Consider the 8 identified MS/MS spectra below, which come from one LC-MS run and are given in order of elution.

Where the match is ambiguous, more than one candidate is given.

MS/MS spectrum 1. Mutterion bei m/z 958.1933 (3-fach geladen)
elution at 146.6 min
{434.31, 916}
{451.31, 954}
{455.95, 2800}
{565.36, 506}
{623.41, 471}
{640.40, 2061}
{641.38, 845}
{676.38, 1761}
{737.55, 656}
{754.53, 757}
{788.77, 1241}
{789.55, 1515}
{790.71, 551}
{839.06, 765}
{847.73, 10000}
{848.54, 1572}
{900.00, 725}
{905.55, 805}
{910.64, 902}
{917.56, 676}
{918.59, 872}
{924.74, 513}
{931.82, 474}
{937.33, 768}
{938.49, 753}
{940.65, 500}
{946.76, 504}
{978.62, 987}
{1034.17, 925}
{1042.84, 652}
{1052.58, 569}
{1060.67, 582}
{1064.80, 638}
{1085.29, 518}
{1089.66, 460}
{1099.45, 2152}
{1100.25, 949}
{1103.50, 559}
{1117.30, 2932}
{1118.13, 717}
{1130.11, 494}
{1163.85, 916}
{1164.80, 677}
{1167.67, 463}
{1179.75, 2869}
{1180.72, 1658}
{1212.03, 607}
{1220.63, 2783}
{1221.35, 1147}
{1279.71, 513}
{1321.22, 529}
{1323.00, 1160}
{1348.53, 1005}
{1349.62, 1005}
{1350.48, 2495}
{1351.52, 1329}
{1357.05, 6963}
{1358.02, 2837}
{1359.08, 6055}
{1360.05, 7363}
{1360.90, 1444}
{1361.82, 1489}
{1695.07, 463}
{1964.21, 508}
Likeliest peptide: [+304.2071]-ELELQFDLGNLLASDRNPPTGLR
Conf.: 0.99
Modified residues: a TMTpro tag on the N-terminus
Molecular formula: C120[13C]7H207N33[15N]2O40
Calculated mass: 2871.5415 Da
Mass error: +5.8 ppm
Explained intensity: 45%
Protein: Ribosome biogenesis regulatory protein homolog (RRS1, Q15050)
Neutral mass: 2871.558 Da
Order not shown by the fragments: L8-L11, L12-S14, P18-R23
Identified fragments:
640.40  y6
754.53  y7 +N
910.64  y8 +R
455.95  y8++
847.73  y16++
565.36  y16+++
978.62  y18++ +FD
1042.84  y19++ +Q
1099.45  y20++ +L
1163.85  y21++ +E
1220.63  y22++ +L
434.31  b1 +[+304.2071]-E
676.38  b3 +LE
789.55  b4 +L
917.56  b5 +Q
1064.80  b6 +F
1179.75  b7 +D
788.77  b11++
924.74  b14++ +LAS
1117.30  b17++ +DRN
623.41  y6-NH3
737.55  y7-NH3
1279.71  y12-NH3
641.38  y6 isotope
790.71  b4 isotope
1180.72  b7 isotope

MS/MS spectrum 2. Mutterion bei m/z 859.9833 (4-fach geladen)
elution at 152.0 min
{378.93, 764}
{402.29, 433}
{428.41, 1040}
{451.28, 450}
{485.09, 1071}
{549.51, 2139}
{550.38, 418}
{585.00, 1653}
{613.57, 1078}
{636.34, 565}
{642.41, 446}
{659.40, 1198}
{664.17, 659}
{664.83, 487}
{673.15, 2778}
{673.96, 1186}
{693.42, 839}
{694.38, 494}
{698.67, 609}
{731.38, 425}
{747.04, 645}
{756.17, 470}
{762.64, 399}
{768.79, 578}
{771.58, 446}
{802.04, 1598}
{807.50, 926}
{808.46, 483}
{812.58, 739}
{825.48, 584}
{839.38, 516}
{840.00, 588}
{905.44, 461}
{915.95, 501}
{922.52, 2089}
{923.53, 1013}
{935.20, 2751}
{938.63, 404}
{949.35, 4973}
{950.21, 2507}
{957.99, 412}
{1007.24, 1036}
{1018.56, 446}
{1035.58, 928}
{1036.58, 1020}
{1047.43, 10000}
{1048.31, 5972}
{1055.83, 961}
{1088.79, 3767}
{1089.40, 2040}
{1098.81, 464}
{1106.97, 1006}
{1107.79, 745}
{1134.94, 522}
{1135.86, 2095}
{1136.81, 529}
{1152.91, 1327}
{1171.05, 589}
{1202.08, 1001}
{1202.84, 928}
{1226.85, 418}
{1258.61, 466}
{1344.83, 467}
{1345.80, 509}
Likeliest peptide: [+304.2071]-AAPDPVLEAGPVAHGPLPVPLVLDNGSFQVR
Conf.: 0.90
Modified residues: a TMTpro tag on the N-terminus
Molecular formula: C151[13C]7H251N39[15N]2O44
Calculated mass: 3435.8839 Da
Mass error: +5.9 ppm
Explained intensity: 48%
Protein: Actin-related protein 5 (ACTR5, Q9H9F9)
Neutral mass: 3435.904 Da
Order not shown by the fragments: A1-D4, P5-V6, P11-L17, P18-V19, P20-V22, Q29-R31
Identified fragments:
402.29  y3 +QVR
549.51  y4 +F
636.34  y5 +S
693.42  y6 +G
807.50  y7 +N
922.52  y8 +D
1035.58  y9 +L
1344.83  y12 +PLV
1106.97  y21++
1171.05  y23++ +AG
659.40  b4
428.41  b6++ +PV
485.09  b7++ +L
585.00  b9++ +EA
613.57  b10++ +G
949.35  b17++
1047.43  b19++ +PV
1202.08  b22++ +PLV
905.44  y8-NH3
1018.56  y9-NH3
673.15  y12++ or y19+++
550.38  y4 isotope
694.38  y6 isotope
808.46  y7 isotope
923.53  y8 isotope

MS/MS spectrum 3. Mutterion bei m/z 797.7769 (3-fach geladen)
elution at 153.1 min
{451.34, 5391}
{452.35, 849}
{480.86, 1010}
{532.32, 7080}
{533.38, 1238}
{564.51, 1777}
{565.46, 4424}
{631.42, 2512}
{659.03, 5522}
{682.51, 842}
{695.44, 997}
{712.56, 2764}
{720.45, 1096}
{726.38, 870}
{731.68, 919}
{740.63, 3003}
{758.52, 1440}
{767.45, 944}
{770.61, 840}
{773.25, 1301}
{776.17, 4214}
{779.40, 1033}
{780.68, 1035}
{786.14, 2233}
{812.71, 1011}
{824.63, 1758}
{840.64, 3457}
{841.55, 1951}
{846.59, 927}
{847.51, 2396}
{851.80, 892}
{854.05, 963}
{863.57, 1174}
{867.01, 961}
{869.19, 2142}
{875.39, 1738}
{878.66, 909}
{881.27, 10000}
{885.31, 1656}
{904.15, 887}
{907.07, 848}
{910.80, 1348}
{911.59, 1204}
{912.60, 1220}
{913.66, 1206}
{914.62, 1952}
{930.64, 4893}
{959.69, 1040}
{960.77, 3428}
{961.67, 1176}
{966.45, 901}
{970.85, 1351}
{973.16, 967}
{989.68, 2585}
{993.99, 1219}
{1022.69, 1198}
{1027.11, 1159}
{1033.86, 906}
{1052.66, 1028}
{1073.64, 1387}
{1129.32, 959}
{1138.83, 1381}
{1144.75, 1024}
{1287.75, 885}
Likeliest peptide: [+304.2071]-NDISLILNEYAEFNK[+304.2071]
Conf.: 0.99
Modified residues: a TMTpro tag on the N-terminus and a TMTpro tag on K15
Molecular formula: C96[13C]14H173N21[15N]4O33
Calculated mass: 2390.2979 Da
Mass error: +4.6 ppm
Explained intensity: 34%
Protein: Protein TASOR 2 (TASOR2, Q5VWN6)
Neutral mass: 2390.309 Da
Order not shown by the fragments: N1-L5, N8-E9
Identified fragments:
451.34  y1 +K[+304.2071]
565.46  y2 +N
712.56  y3 +F
912.60  y5 +AE
773.25  y10++
847.51  b5
960.77  b6 +I
1073.64  b7 +L
659.03  b9++ +NE
740.63  b10++ +Y
776.17  b11++ +A
840.64  b12++ +E
695.44  y3-NH3
452.35  y1 isotope
961.67  b6 isotope

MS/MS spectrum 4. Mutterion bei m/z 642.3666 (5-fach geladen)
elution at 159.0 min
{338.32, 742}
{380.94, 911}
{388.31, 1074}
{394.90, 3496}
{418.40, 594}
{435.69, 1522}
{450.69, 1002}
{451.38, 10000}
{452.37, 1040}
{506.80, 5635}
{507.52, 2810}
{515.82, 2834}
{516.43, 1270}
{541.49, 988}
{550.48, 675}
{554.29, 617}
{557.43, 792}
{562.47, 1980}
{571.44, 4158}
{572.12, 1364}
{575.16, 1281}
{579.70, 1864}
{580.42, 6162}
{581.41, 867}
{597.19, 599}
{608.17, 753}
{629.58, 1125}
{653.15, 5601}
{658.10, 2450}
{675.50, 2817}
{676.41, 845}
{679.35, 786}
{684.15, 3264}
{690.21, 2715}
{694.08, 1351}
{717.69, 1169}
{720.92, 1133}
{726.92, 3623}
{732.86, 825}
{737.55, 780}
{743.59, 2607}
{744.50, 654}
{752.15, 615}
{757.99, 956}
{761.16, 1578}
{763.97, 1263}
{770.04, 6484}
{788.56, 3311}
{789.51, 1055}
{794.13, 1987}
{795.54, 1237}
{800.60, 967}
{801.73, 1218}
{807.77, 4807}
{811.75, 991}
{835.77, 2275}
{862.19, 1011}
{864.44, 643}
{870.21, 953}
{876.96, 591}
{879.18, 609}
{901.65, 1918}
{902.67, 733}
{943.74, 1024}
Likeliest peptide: [+304.2071]-IQEIIEQLDVTTSEYEK[+304.2071]EK[+304.2071]
Conf.: 0.99
Modified residues: a TMTpro tag on the N-terminus, a TMTpro tag on K17 and a TMTpro tag on K19
Molecular formula: C124[13C]21H238N26[15N]6O47
Calculated mass: 3206.7744 Da
Mass error: +6.9 ppm
Explained intensity: 56%
Protein: 60 kDa heat shock protein, mitochondrial (HSPD1, P10809)
Neutral mass: 3206.797 Da
Order not shown by the fragments: Q2-E3, L8-D9, E16-K17
Identified fragments:
451.38  y1 +K[+304.2071]
580.42  y2 +E
571.44  y4++ +EK[+304.2071]
653.15  y5++ +Y
717.69  y6++ +E
761.16  y7++ +S
811.75  y8++ +T
862.19  y9++ +T
684.15  y12+++ +LDV
726.92  y13+++ +Q
770.04  y14+++ +E
807.77  y15+++ +I
418.40  b1 +[+304.2071]-I
675.50  b3 +QE
788.56  b4 +I
901.65  b5 +I
694.08  b9++
743.59  b10++ +V
794.13  b11++ +T
879.18  b13-H2O++
943.74  b14-H2O++
452.37  y1 isotope
581.41  y2 isotope
676.41  b3 isotope
789.51  b4 isotope

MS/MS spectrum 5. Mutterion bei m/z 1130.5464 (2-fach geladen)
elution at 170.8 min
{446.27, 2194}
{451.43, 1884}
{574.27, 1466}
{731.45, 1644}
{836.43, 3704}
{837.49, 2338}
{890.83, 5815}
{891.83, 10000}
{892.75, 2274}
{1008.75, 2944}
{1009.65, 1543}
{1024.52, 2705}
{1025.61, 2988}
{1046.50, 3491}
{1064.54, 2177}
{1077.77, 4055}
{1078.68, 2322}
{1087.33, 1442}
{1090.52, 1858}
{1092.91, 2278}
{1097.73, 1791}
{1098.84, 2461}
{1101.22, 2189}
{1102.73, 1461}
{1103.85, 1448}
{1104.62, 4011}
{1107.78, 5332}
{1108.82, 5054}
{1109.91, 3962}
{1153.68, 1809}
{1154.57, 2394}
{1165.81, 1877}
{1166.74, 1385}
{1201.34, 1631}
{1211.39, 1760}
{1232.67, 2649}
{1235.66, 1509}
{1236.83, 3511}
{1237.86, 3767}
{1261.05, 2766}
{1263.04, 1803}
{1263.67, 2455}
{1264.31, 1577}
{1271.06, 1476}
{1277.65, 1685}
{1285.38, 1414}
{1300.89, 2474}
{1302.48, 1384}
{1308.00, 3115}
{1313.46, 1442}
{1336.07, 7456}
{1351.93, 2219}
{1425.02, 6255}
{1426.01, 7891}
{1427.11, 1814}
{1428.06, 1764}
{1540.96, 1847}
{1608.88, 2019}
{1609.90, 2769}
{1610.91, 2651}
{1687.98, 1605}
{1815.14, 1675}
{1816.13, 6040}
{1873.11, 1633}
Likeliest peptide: [+304.2071]-AYLQDLVEGMDFQGPGES
Conf.: 0.90
Modified residues: a TMTpro tag on the N-terminus
Molecular formula: C93[13C]7H151N21[15N]2O34S
Calculated mass: 2259.0690 Da
Mass error: +4.1 ppm
Explained intensity: 22%
Protein: Interferon regulatory factor 3 (IRF3, Q14653)
Neutral mass: 2259.078 Da
Order not shown by the fragments: A1-L3, Q4-L6, G9-M10, D11-F12, G14-S18
Identified fragments:
446.27  y5
574.27  y6 +Q
836.43  y8 +DF
1024.52  y10 +GM
1153.68  y11 +E
1608.88  y15
1008.75  b6
1107.78  b7 +V
1236.83  b8 +E
1425.02  b10 +GM
1815.14  b13 +DFQ
1235.66  y12-NH3
837.49  y8 isotope
1009.65  b6 isotope

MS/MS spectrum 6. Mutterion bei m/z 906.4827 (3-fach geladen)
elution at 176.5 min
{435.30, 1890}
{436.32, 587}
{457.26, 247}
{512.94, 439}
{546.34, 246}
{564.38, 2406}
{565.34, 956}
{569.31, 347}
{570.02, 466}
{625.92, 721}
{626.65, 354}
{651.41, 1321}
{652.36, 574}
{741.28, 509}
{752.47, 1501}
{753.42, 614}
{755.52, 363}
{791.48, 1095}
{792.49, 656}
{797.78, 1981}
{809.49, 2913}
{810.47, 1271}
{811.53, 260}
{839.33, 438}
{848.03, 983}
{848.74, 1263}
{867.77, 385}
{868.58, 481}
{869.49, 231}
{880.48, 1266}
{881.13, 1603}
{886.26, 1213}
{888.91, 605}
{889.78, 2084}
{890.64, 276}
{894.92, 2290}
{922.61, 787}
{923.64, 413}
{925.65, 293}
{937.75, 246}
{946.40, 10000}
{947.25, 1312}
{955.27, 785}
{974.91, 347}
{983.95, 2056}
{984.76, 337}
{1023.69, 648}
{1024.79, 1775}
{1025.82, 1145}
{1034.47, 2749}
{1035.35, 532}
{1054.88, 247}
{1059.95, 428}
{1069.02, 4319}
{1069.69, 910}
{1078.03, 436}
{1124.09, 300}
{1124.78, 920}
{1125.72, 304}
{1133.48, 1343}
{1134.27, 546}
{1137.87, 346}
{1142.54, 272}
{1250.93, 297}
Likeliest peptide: [+304.2071]-TEGYIGVLIDDLTTLGTSEPYR
Conf.: 0.99
Modified residues: a TMTpro tag on the N-terminus
Molecular formula: C115[13C]7H194N26[15N]2O41
Calculated mass: 2716.4132 Da
Mass error: +4.8 ppm
Explained intensity: 67%
Protein: 5-taurinomethyluridine-[tRNA] synthase subunit MTO1, mitochondrial (MTO1, Q9Y2Z2)
Neutral mass: 2716.426 Da
Order not shown by the fragments: T1-Y4, G6-V7, D10-L12, P20-R22
Identified fragments:
435.30  y3 +PYR
564.38  y4 +E
651.41  y5 +S
752.47  y6 +T
809.49  y7 +G
922.61  y8 +L
1023.69  y9 +T
1124.78  y10 +T
755.52  b4
868.58  b5 +I
1024.79  b7 +GV
1137.87  b8 +L
1250.93  b9 +I
797.78  b12++ +DDL
955.27  b15++ +TTL
983.95  b16++ +G
1034.47  b17++ +T
546.34  y4-H2O
889.78  b14-H2O++
946.40  b15-H2O++
1069.02  b18-H2O++
436.32  y3 isotope
565.34  y4 isotope
652.36  y5 isotope
753.42  y6 isotope
810.47  y7 isotope
869.49  b5 isotope
923.64  y8 isotope
1025.82  b7 isotope
1125.72  y10 isotope

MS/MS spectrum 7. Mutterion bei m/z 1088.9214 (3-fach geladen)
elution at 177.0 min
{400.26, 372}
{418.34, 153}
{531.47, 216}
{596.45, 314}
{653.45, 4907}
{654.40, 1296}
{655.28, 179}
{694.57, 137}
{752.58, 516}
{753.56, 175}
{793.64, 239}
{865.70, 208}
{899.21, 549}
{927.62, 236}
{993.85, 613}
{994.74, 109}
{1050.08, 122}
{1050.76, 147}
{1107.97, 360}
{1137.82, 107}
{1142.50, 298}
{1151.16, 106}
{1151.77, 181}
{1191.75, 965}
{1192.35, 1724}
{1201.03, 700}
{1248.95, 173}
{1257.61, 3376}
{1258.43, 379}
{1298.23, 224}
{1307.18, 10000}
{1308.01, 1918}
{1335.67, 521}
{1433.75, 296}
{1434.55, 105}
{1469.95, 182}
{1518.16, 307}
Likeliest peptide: [+304.2071]-IIYVGSAESEEFDQILDSVLVGPVPAGR
Conf.: 0.90
Modified residues: a TMTpro tag on the N-terminus
Molecular formula: C141[13C]7H235N33[15N]2O47
Calculated mass: 3263.7250 Da
Mass error: +5.3 ppm
Explained intensity: 76%
Protein: Histone chaperone ASF1B (ASF1B, Q9NVP2)
Neutral mass: 3263.742 Da
Order not shown by the fragments: I1-I2, G5-E8, S9-I15, L16-D17, S18-V19, P23-V24, P25-R28
Identified fragments:
400.26  y4
596.45  y6 +PV
653.45  y7 +G
752.58  y8 +V
865.70  y9 +L
531.47  b2 +[+304.2071]-II
694.57  b3 +Y
793.64  b4 +V
1137.82  b8
993.85  b15++
1107.97  b17++ +LD
1201.03  b19++ +SV
1257.61  b20++ +L
1307.18  b21++ +V
1191.75  b19-H2O++
654.40  y7 isotope
753.56  y8 isotope

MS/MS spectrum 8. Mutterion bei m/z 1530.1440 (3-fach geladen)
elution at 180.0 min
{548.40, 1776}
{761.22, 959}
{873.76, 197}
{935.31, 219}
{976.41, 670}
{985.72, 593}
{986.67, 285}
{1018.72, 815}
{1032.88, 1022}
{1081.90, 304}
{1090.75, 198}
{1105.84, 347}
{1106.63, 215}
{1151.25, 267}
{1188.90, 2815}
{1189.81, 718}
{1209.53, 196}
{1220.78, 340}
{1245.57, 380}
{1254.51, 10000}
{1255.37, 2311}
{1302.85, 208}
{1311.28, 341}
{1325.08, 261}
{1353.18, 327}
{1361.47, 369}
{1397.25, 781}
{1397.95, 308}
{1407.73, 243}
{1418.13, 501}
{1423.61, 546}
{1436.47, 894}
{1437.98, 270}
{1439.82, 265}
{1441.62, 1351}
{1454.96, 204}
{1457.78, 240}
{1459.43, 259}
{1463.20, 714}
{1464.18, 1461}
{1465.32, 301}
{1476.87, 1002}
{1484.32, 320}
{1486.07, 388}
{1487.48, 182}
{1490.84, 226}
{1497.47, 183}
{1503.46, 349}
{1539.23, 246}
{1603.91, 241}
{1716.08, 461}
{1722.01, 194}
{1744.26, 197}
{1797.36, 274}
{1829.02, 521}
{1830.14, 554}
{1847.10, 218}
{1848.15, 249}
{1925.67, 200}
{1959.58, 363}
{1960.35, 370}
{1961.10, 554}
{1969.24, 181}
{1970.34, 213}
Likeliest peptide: [+304.2071]-EPILDLPLETISELTLMPVWTGDDGSQLDSPMEIPK[+304.2071]
Conf.: 0.90
Modified residues: a TMTpro tag on the N-terminus and a TMTpro tag on K36
Molecular formula: C193[13C]14H333N41[15N]4O66S2
Calculated mass: 4587.3877 Da
Mass error: +4.9 ppm
Explained intensity: 49%
Protein: Type II inositol 1,4,5-trisphosphate 5-phosphatase (INPP5B, P32019)
Neutral mass: 4587.410 Da
Order not shown by the fragments: E1-L6, P7-E13, P18-L28, P31-I34, P35-K36
Identified fragments:
548.40  y2 +PK[+304.2071]
1018.72  y6
1105.84  y7 +S
1220.78  y8 +D
1188.90  y19++
1254.51  y20++ +M
1361.47  y22++ +TL
1418.13  y23++ +L
985.72  b6
1969.24  b15
761.22  b11-H2O++
1032.88  b16-H2O++
1397.95  a10
986.67  b6 isotope
1970.34  b15 isotope

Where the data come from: The sample was sourced from Homo sapiens. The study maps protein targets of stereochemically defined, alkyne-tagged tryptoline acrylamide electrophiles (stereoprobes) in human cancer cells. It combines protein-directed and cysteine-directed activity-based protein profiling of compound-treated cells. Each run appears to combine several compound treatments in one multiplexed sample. Experimental condition: strain: Ramos; material: cells. The peptides come from proteins digested with trypsin. For these spectra the fragmentation method was CID. Fragment masses are of low resolution, good to about 0.5 m/z.